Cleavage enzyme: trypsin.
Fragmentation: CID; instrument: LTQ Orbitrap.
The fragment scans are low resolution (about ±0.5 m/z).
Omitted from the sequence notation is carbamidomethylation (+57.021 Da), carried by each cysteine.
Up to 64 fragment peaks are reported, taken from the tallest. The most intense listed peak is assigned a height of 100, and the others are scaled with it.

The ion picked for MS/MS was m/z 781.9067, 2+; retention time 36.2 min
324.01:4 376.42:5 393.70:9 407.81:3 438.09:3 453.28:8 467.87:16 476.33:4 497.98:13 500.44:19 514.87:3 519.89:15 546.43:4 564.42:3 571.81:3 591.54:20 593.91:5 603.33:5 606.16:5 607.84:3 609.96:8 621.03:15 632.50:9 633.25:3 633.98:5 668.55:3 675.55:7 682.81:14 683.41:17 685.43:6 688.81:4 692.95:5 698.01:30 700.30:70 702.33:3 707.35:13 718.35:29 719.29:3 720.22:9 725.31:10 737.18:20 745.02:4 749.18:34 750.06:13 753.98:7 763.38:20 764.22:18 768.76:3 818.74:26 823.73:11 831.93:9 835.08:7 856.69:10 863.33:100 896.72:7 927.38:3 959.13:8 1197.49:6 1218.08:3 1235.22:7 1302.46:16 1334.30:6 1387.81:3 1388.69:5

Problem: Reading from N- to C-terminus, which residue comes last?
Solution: R, arginine.

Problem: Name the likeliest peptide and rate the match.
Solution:
- IM(+15.99)FEVAGVPEEVAR (confidence 0.90)

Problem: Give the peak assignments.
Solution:
ion	m/z
y5	603.33
y6-NH3	683.41
y6	700.30
b6	707.35
y13^2	725.31
b8	863.33
y9	927.38
y12	1302.46
b13	1388.69

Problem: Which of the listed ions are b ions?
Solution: b6, b8 and b13.

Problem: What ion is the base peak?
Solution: Identity of m/z 863.33: b8 - the first 8 residues (IMFEVAGV), charge 1+.

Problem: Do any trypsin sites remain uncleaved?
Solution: Zero missed sites.

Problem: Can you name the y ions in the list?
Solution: y5, y6, y9, y12 and y13.